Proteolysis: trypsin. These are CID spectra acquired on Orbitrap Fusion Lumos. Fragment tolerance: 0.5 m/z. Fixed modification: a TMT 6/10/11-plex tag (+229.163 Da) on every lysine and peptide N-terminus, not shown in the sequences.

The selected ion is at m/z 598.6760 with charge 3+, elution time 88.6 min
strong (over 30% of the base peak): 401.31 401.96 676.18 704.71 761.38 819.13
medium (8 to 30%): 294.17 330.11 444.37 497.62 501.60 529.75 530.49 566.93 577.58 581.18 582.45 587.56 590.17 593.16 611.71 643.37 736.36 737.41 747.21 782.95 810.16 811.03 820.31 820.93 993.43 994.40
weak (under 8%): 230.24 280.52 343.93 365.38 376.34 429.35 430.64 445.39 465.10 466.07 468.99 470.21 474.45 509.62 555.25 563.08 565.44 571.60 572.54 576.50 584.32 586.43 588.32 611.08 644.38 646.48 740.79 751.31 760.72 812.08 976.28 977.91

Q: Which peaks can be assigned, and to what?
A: y4 = 444.37, y6 +YE = 736.36, y8 +QE = 993.43, y8(2+) = 497.62, b1 +K = 587.56, b1(2+) = 294.17, b2(2+) +V = 343.93, b3(2+) +D = 401.31, b5(2+) +QE = 529.75, b6(2+) +Y = 611.71, b7(2+) +E = 676.18, b8(2+) +G = 704.71, b9(2+) +I = 761.38, y4 iso1 = 445.39

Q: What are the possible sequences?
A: KVDQEYEGIVR, 99%

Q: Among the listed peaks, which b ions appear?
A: b1, b2, b3, b5, b6, b7, b8 and b9.

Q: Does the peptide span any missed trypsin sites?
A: 1, on the C-terminal side of K1.

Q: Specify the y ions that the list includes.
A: y4, y6 and y8.